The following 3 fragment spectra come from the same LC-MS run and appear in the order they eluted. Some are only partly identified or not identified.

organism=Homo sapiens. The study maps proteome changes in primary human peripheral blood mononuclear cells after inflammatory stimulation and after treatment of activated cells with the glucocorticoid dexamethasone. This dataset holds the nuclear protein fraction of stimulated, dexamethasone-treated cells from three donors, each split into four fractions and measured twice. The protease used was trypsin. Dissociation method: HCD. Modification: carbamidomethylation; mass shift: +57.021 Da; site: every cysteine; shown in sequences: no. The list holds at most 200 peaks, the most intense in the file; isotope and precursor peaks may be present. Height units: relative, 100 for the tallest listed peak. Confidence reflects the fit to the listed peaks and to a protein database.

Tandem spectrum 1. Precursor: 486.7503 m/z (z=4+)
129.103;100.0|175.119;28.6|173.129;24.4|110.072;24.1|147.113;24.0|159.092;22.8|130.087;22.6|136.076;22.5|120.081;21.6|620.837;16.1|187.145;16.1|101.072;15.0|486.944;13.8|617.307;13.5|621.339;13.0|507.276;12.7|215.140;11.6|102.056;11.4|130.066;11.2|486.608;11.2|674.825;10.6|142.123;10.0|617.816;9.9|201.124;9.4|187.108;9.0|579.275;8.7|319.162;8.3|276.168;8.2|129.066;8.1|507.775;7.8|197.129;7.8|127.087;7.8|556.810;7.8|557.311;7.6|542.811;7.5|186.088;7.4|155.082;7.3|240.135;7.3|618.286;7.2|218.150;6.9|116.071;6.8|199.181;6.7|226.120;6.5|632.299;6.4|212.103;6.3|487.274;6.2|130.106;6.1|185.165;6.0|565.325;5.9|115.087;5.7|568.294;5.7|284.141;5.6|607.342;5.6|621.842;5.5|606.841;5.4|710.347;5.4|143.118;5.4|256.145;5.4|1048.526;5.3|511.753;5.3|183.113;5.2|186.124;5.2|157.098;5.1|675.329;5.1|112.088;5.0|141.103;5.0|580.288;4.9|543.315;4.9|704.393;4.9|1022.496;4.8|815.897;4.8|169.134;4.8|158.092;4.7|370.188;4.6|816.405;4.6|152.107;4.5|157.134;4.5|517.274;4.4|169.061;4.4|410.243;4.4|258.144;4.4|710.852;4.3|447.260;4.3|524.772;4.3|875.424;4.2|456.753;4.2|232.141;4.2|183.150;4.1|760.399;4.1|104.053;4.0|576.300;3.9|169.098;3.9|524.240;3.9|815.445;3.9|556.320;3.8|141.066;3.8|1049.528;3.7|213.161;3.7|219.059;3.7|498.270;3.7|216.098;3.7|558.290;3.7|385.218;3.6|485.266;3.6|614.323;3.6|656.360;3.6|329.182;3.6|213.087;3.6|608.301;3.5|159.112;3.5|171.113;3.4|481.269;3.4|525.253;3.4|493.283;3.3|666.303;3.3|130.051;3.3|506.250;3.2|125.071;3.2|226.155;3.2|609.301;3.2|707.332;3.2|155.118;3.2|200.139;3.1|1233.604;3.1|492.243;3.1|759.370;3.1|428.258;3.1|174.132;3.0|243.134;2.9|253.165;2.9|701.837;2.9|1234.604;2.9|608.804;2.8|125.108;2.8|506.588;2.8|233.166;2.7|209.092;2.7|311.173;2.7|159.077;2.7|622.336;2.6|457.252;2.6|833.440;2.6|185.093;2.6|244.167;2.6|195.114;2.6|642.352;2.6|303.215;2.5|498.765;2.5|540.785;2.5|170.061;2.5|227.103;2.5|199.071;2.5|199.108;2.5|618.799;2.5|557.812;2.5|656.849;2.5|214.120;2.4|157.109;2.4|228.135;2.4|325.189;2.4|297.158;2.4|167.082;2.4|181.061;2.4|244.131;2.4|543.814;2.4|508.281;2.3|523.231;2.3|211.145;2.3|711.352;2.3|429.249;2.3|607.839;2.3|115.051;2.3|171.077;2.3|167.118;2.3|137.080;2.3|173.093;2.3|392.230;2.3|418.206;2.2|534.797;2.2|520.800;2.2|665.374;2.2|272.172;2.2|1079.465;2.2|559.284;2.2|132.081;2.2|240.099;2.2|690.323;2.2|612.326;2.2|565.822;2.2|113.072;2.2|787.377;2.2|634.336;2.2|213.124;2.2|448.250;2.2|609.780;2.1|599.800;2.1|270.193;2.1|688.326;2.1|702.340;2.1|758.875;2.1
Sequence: LTVGGPWGQSQEKEKGDK - almost certain
Cleavages seen: 12 of 17
Precursor neutral mass: 1942.972 Da
Ion assignments: y1 = 147.113, y3 = 319.162, y4 = 447.260, y5 = 576.300, y6 = 704.393, y7 = 833.440, y9 = 1048.526, y9 2+ = 524.772, y11 = 1233.604, y11 2+ = 617.307, y12 2+ = 710.347, y13 2+ = 758.875, y13 3+ = 506.250, y15 2+ = 815.897, b2 = 215.140, y1-H2O = 129.103, y1-NH3 = 130.087, y2-H2O = 244.131, y4-H2O = 429.249, y5-H2O = 558.290, y10-NH3 2+ = 580.288, y11-H2O 2+ = 608.301, y12-NH3 2+ = 701.837, b2-H2O = 197.129, b5-H2O = 410.243, a2 = 187.145, int(GGP) = 212.103, int(VGG) = 214.120, int(TVG-H2O) = 240.135, int(TVG) = 258.144, int(VGGP) = 311.173, Imm-Q = 101.072, Imm-E = 102.056, Imm-W = 159.092, y13 3+ isotope = 506.588, y11-H2O 2+ isotope = 608.804, y11-H2O 2+ 2nd isotope = 609.301, y12-NH3 2+ isotope = 702.340, y12 2+ isotope = 710.852, y12 2+ 2nd isotope = 711.352, y13 2+ isotope = 759.370, y15 2+ isotope = 816.405, y9 isotope = 1049.528, y11 isotope = 1234.604

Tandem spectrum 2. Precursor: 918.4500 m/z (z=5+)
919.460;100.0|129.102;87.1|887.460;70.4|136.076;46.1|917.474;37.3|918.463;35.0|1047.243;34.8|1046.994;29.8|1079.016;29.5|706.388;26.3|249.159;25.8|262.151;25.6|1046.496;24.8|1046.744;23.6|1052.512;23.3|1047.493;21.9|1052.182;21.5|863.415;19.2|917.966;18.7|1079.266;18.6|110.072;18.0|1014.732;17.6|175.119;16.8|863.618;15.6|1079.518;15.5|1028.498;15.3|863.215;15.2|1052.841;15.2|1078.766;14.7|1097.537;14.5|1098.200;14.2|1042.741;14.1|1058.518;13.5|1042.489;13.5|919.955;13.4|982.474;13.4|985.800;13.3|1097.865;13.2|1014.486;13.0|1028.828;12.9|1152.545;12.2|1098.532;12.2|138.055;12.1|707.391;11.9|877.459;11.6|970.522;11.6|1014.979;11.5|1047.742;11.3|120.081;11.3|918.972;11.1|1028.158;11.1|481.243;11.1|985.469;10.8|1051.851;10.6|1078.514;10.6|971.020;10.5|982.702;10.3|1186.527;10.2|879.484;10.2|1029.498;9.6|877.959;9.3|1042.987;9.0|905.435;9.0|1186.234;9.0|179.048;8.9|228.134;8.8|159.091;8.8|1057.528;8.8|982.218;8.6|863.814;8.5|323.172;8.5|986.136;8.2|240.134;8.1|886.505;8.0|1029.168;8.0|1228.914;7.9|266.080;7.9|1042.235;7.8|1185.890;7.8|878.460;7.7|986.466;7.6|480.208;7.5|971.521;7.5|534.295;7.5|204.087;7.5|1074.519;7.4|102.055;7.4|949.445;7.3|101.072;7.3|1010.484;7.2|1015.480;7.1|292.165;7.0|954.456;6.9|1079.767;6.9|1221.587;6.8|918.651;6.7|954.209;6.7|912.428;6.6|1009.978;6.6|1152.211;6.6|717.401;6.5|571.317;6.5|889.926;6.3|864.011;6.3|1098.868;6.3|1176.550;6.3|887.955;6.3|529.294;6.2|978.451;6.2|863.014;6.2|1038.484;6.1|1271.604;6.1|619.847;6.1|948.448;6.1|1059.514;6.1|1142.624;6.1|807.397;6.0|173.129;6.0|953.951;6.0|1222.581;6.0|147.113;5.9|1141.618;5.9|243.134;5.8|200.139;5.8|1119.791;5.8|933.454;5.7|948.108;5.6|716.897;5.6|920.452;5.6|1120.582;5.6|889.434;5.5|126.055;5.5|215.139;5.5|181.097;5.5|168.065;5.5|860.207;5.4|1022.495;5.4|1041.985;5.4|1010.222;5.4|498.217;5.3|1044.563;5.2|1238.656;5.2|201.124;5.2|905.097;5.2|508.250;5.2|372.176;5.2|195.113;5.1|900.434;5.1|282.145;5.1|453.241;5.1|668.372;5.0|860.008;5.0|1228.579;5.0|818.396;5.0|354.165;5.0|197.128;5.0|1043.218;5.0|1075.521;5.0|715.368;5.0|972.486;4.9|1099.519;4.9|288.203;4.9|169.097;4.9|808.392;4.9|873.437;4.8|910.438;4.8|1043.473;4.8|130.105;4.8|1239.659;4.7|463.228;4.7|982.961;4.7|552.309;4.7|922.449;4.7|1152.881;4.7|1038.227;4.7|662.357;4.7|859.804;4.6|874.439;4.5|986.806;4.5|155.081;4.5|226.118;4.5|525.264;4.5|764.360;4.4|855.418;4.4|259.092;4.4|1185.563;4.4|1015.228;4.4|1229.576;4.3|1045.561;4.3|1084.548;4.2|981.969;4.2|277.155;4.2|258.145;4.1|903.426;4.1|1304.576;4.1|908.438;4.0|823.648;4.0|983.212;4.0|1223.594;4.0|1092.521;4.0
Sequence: LYKEELEQTYHAKLENARLSSEMNTSTVNSAREELMESR via the M+1 peak - about even
Precursor neutral mass: 4587.214 Da (M+1 peak)
Ion assignments: y1 = 175.119, y2 = 262.151, y6 = 764.360, y8 2+ = 525.264, y15 2+ = 855.418, y16 2+ = 912.428, y18 2+ = 1042.489, y26 3+ = 985.469, y27 3+ = 1028.158, y28 3+ = 1051.851, y29 3+ = 1097.537, y31 3+ = 1185.563, y37 5+ = 863.014, b2 = 277.155, b4 = 534.295, b7 2+ = 453.241, y11-NH3 = 1304.576, y16-H2O 2+ = 903.426, b5-H2O 2+ = 323.172, b7-H2O = 887.460, b8-H2O 2+ = 508.250, b17-NH3 2+ = 1022.495, a2 = 249.159, int(EEL-H2O) = 354.165, int(EEL) = 372.176, Imm-Q = 101.072, Imm-E = 102.055, Imm-H = 110.072, Imm-Y = 136.076, y37 5+ isotope = 863.215, y37 5+ 2nd isotope = 863.415, y37 5+ 3rd isotope = 863.618, y26 3+ isotope = 985.800, y26 3+ 2nd isotope = 986.136, y26 3+ 3rd isotope = 986.466, y27 3+ isotope = 1028.498, y27 3+ 2nd isotope = 1028.828, y27 3+ 3rd isotope = 1029.168, y18 2+ isotope = 1042.987, y28 3+ isotope = 1052.182, y28 3+ 2nd isotope = 1052.512, y28 3+ 3rd isotope = 1052.841, y29 3+ isotope = 1097.865, y29 3+ 2nd isotope = 1098.200, y29 3+ 3rd isotope = 1098.532, y31 3+ isotope = 1185.890, y31 3+ 2nd isotope = 1186.234

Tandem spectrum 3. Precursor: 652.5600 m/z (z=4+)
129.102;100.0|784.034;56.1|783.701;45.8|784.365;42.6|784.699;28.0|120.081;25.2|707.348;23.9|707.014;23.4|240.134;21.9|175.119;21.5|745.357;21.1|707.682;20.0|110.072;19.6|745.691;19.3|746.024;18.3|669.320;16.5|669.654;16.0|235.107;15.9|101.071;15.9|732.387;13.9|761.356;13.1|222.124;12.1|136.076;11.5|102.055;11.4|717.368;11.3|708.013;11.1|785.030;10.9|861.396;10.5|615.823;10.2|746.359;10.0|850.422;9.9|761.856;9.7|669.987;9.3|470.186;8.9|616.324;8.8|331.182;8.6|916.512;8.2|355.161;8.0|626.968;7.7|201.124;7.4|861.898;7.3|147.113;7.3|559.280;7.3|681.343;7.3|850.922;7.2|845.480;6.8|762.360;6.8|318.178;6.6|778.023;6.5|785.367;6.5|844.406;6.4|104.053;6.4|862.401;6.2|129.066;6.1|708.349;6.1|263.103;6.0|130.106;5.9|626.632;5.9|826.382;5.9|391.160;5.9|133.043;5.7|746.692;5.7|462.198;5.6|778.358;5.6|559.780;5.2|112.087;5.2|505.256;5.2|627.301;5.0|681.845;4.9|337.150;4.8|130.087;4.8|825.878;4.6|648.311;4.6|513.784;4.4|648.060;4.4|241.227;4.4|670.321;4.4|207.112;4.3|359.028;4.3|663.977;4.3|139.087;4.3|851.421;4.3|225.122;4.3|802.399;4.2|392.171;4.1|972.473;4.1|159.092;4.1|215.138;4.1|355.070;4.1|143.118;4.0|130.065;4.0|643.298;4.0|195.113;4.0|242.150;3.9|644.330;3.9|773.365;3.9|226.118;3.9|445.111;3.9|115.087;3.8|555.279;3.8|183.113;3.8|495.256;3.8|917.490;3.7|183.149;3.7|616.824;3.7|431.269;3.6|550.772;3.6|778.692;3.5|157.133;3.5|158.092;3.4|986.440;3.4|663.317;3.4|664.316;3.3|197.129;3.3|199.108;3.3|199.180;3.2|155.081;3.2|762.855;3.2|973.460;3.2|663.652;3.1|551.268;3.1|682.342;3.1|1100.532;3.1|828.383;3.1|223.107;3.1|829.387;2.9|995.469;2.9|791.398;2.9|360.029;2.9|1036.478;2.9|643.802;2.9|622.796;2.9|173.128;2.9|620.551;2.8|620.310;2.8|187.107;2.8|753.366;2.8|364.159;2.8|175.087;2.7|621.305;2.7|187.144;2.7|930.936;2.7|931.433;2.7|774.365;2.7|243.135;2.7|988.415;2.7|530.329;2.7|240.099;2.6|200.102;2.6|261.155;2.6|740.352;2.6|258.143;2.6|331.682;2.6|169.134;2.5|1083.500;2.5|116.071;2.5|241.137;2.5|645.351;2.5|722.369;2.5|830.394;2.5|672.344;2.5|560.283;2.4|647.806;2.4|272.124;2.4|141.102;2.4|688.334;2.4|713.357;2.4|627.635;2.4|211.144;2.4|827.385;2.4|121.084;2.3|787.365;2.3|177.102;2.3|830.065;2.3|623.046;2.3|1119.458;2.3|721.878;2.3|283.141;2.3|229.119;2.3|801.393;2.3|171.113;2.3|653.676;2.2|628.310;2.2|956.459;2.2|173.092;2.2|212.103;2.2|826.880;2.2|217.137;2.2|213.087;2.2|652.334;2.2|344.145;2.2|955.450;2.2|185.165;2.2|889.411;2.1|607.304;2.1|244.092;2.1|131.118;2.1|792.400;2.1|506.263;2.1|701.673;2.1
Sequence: EKDDIQRAECMLQQAERLGCR via the M+1 peak - more likely than not / EKDDIQ[+0.9840]RAECMLQQAERLGCR - less likely
The extra dalton could be deamidation or an isotope peak.
Precursor neutral mass: 2606.211 Da (M+1 peak)
Ion assignments (top candidate): y1 = 175.119, y3 = 392.171, y4 = 505.256, y5 2+ = 331.182, y8 2+ = 495.256, y9 2+ = 559.280, y10 2+ = 615.823, y11 2+ = 681.343, y12 2+ = 761.356, y13 2+ = 825.878, y14 2+ = 861.396, y15 3+ = 626.632, y16 3+ = 669.320, y17 3+ = 707.014, y19 3+ = 783.701, b2 = 258.143, y1-NH3 = 158.092, y5-NH3 = 644.330, y6-NH3 = 773.365, y7-NH3 = 844.406, y8-NH3 = 972.473, y9-NH3 = 1100.532, y9-NH3 2+ = 550.772, y10-NH3 2+ = 607.304, y11-H2O 2+ = 672.344, y15-NH3 2+ = 930.936, b2-H2O = 240.134, b3-H2O = 355.161, b4-H2O = 470.186, a1 = 102.055, prec-H2O 4+ = 647.806, prec-NH3 4+ = 648.060, int(DDI) = 344.145, Imm-Q = 101.071, Imm-M = 104.053, Imm-R-NH3 = 112.087, Imm-C(cam) = 133.043, b2-H2O isotope = 241.137, y5 2+ isotope = 331.682, y4 isotope = 506.263, y9 2+ isotope = 559.780, y9 2+ 2nd isotope = 560.283, y10 2+ isotope = 616.324, y10 2+ 2nd isotope = 616.824, y15 3+ isotope = 626.968, y15 3+ 2nd isotope = 627.301, y15 3+ 3rd isotope = 627.635, prec-NH3 4+ isotope = 648.311, y16 3+ isotope = 669.654, y16 3+ 2nd isotope = 669.987, y16 3+ 3rd isotope = 670.321, y11 2+ isotope = 681.845, y11 2+ 2nd isotope = 682.342, y17 3+ isotope = 707.348, y17 3+ 2nd isotope = 707.682, y17 3+ 3rd isotope = 708.013, y12 2+ isotope = 761.856, y12 2+ 2nd isotope = 762.360, y6-NH3 isotope = 774.365, y19 3+ isotope = 784.034, y19 3+ 2nd isotope = 784.365, y19 3+ 3rd isotope = 784.699, y13 2+ isotope = 826.382, y13 2+ 2nd isotope = 826.880, y13 2+ 3rd isotope = 827.385, y14 2+ isotope = 861.898, y14 2+ 2nd isotope = 862.401, y15-NH3 2+ isotope = 931.433